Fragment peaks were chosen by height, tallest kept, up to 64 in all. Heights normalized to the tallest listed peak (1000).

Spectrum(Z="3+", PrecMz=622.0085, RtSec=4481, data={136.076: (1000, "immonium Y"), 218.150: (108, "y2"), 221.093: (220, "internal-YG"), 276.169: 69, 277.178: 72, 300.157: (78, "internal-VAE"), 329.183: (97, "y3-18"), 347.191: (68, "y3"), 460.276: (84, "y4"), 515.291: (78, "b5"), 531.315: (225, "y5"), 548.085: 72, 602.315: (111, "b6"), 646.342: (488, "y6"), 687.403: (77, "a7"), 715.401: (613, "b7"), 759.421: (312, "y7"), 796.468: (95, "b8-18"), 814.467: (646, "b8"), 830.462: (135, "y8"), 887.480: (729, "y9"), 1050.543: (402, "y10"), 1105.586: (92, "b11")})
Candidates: {"KSVAESIVYGALDAIEAK": "99%"}
PTMs: none
Formula: C83H138N20O28
Calculated monoisotopic mass: 1862.9989 Da
Mass error: +2.5 ppm
Matched intensity: 96%
Bond coverage: 12 of 17
Source protein: Small ribosomal subunit protein uS7 (rpsG, Q57CQ4)
Location: 36-53
Protein's organism: Brucella abortus

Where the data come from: In terms of species, the sample is from Brucella abortus. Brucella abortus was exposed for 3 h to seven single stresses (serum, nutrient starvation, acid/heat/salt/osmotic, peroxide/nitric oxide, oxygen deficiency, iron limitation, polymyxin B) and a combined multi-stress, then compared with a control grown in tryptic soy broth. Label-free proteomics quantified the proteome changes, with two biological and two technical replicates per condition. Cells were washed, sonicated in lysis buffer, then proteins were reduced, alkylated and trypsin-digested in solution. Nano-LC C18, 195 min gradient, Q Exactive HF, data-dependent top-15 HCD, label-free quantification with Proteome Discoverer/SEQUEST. Sample details: strain: 104-M; material: cells. The proteins underwent trypsin digestion.